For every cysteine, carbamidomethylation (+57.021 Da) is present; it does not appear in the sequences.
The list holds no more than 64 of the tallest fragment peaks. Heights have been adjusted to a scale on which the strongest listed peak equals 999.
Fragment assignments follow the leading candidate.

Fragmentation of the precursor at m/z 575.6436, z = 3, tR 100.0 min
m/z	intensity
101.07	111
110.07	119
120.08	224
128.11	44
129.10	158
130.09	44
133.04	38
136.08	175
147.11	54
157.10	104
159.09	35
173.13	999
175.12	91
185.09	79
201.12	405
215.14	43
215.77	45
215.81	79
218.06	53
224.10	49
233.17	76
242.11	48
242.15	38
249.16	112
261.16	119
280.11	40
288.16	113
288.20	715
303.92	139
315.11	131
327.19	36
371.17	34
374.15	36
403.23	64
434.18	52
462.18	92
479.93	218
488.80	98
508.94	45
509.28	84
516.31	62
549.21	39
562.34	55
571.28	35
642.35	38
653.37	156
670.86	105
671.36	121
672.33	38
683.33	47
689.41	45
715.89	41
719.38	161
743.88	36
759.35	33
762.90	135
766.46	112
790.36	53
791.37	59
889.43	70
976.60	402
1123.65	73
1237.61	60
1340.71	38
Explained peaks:
110.07: H immonium
120.08: F immonium
133.04: C(cam) immonium
157.10: int. SP-CO
173.13: a2
175.12: y1
185.09: int. SP
201.12: b2
218.06: int. GC
224.10: int. SPG-H2O
242.11: int. SPG
288.16: b3
288.20: y2
315.11: int. PGC
327.19: y5++
403.23: y3
462.18: int. PGCF
479.93: y12+++
488.80: y8++
516.31: y4
562.34: y9++
642.35: y10++
653.37: y5
670.86: y11++
671.36: y11++ isotope
719.38: y12++
762.90: y13++
766.46: y6
976.60: y8
1123.65: y9
1340.71: y11
Ranked matches:
- TVSPGCFPILHIDIR (prob. 99%)
Mods: only the fixed ones | Calculated mass: 1723.9080 Da | Precursor error: +0.6 ppm | Share of listed intensity explained: 71% | Backbone bonds with an ion: 12 of 14 | Protein match: TRPM8 channel-associated factor 2 (Tcaf2, Q921K8) | Neutral mass: 1723.909 Da | Order not fixed by the main ion series: T1-V2, P8-I9

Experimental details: Derived from Mus musculus. Sample details: genotype: wild type; health: healthy. The protease used was trypsin. Precursors were fragmented using HCD; instrument: Q Exactive HF-X.